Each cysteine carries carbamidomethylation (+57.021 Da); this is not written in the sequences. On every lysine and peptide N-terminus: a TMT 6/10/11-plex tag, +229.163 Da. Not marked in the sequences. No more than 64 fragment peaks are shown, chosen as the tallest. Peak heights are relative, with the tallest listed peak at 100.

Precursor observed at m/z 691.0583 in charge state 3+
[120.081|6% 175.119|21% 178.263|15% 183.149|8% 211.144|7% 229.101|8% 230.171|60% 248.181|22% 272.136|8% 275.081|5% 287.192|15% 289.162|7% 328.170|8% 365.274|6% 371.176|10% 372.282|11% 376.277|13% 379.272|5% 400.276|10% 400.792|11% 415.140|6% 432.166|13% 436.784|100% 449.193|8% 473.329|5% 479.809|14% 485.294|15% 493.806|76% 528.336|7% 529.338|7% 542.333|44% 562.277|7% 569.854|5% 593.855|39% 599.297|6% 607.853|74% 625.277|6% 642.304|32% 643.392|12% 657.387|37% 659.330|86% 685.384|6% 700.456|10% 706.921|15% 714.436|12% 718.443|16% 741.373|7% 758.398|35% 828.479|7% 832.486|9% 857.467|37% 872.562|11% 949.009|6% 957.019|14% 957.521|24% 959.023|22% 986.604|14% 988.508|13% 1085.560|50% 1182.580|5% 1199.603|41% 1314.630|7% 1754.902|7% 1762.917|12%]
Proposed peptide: GIKDNPMVVPLCNR, 99%
Molecular formula: C84[13C]8H157N23[15N]2O24S2
Calculated mass: 2070.1484 Da
Intensity explained: 74%
Cleavages seen: 13 of 13
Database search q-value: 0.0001
Precursor neutral mass: 2070.153 Da
Order taken from the database: none
Fragment annotation:
175.119	y1
289.162	y2
449.193	y3
562.277	y4
659.330	y5
758.398	y6
857.467	y7
988.508	y8
1085.560	y9
1199.603	y10
1314.630	y11
287.192	b1
400.276	b2
379.272	b3²⁺
872.562	b4
436.784	b4²⁺
986.604	b5
493.806	b5²⁺
542.333	b6²⁺
607.853	b7²⁺
657.387	b8²⁺
706.921	b9²⁺
272.136	y2-NH3
432.166	y3-NH3
642.304	y5-NH3
741.373	y6-NH3
1182.580	y10-NH3
485.294	b5-NH3²⁺
372.282	a2
685.384	precursor-NH3³⁺
183.149	PL-CO internal
211.144	PL internal
229.101	PM internal
275.081	CN internal
328.170	PMV internal
371.176	PLC internal
230.171	tag ion

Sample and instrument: Sampled organism(s): Cricetulus griseus. Sample conditions: tmt channels: CHO-K1-IgG cells, CHL-YN-IgG cells, lung tissue (triplicates); fraction: 24. enzyme=trypsin. The mass spectrometer used was Orbitrap Fusion Lumos, with HCD as the fragmentation method.